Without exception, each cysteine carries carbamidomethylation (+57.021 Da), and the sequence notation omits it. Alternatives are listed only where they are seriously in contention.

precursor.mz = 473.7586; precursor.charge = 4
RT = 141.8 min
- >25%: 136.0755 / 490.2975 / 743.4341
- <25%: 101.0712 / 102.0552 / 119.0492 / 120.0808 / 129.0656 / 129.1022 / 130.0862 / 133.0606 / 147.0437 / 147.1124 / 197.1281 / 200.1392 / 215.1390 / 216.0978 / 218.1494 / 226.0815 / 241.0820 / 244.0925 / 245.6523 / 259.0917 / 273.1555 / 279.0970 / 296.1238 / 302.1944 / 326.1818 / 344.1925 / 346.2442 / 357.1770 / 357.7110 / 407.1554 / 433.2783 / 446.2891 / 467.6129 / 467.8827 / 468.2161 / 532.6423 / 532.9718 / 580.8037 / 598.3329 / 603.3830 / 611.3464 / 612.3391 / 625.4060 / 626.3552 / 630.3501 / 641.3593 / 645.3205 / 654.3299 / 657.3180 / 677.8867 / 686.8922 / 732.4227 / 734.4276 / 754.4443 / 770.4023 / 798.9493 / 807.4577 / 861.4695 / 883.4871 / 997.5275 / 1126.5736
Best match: YN[Deamidated]QLLRIEEELGSKAK [near certain, 98%]
Chemical formula: C83H138N22O28; Error: +0.1 ppm; Share of listed intensity explained: 74%; Bond coverage: 12 of 15; Protein's organism: Homo sapiens; Precursor neutral mass: 1891.005 Da; Residues whose order the peaks leave open: Y1-N2, R6-E8
What each peak is: y1 +K (147.1124), y2 +A (218.1494), y3 +K (346.2442), y4 +S (433.2783), y5 +G (490.2975), y5++ (245.6523), y6 +L (603.3830), y6++ (302.1944), y7 +E (732.4227), y8 +E (861.4695), y11++ +RIE (630.3501), y12++ +L (686.8922), y13++ +L (743.4341), y14++ +Q (807.4577), b2 +YN[Deamidated] (279.0970), b3 +Q (407.1554), b9++ (580.8037), b10++ +E (645.3205), y1-H2O (129.1022), y1-NH3 (130.0862), y2-H2O (200.1392), y7-H2O++ (357.7110), y12-H2O++ (677.8867), y13-H2O++ (734.4276), y14-NH3++ (798.9493), internal N[Deamidated]Q-CO (216.0978), internal EE-H2O (241.0820), internal N[Deamidated]Q (244.0925), internal EE (259.0917), internal GSK (273.1555), internal GSKA (344.1925), internal N[Deamidated]QL (357.1770), immonium Q (101.0712), immonium E (102.0552), immonium Y (136.0755)

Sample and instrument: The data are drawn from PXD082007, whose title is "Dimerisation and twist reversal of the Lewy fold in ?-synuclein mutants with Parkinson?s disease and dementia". The sample comes from Homo sapiens. Conditions of this sample: material: brain; extract: sarkosyl-insoluble fraction; clinical group: Parkinson's disease; method: label-free LC-MS/MS, Q Exactive Plus. Proteolytic enzyme: trypsin. The fragmentation method was HCD.